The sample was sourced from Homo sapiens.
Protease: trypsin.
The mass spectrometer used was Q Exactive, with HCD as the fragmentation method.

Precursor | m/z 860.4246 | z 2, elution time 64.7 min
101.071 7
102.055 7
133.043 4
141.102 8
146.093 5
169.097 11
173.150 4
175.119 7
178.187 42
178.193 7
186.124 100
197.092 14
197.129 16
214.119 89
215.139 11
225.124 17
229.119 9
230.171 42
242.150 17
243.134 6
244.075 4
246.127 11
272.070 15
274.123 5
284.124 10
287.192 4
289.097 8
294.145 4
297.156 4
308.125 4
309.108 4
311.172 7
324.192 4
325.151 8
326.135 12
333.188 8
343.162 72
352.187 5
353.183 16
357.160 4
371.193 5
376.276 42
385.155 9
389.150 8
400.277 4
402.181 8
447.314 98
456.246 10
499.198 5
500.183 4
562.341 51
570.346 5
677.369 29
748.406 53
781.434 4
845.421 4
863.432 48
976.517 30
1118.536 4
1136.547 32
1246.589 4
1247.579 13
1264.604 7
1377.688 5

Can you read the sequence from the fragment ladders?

Neutral mass 1718.835 Da (precursor m/z 860.4246, 2+).

y series, reading in from the C-terminus, initial value water plus a proton (19.018):
y1 376.276: +357.258 = K(+229.16)
y2 447.314: +71.038 = A
y3 562.341: +115.027 = D
y4 677.369: +115.028 = D
y5 748.406: +71.037 = A
y6 863.432: +115.026 = D
y7 976.517: +113.085 = L/I
y8 1136.547: +160.030 = C(+57.02)
y9 1264.604: +128.057 = Q
y10 1377.688: +113.084 = L/I
Intact peptide (MH+) less the final y ion: 342.15 = an unresolved gap

b series read N-terminus first; origin at a proton (1.007):
b2 214.119: +213.112 = a gap consistent with G + R, or N + V
b3 343.162: +129.043 = E
b4 456.246: +113.084 = L/I

Result: [213.112]ELQC[+57.0215]LDADDAK[+229.1629], incomplete where a mass is shown. L stands for leucine or isoleucine, which have the same mass.

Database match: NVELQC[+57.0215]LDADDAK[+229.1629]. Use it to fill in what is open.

NV accounts for the 213.112 gap (calc. 213.111).
Peptide mass: 1718.835 Da (calculated).

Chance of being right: 0.99
Interpreted peaks:
| m/z | ion |
|---|---|
| 101.071 | immonium Q |
| 102.055 | immonium E |
| 133.043 | immonium C(cam) |
| 186.124 | a2 |
| 197.092 | b2-NH3 |
| 214.119 | b2 |
| 215.139 | internal EL-CO |
| 225.124 | internal EL-H2O |
| 229.119 | internal VE |
| 230.171 | whole tag |
| 242.150 | internal LQ |
| 243.134 | internal EL |
| 246.127 | internal C[+57.0215]L-CO |
| 274.123 | internal C[+57.0215]L |
| 289.097 | internal QC[+57.0215] |
| 325.151 | b3-H2O |
| 326.135 | b3-NH3 |
| 343.162 | b3 |
| 353.183 | internal ELQ-H2O |
| 371.193 | internal ELQ |
| 376.276 | y1 |
| 389.150 | internal C[+57.0215]LD |
| 402.181 | internal LQC[+57.0215] |
| 447.314 | y2 |
| 456.246 | b4 |
| 562.341 | y3 |
| 677.369 | y4 |
| 748.406 | y5 |
| 845.421 | y6-H2O |
| 863.432 | y6 |
| 976.517 | y7 |
| 1118.536 | y8-H2O |
| 1136.547 | y8 |
| 1246.589 | y9-H2O |
| 1247.579 | y9-NH3 |
| 1264.604 | y9 |
| 1377.688 | y10 |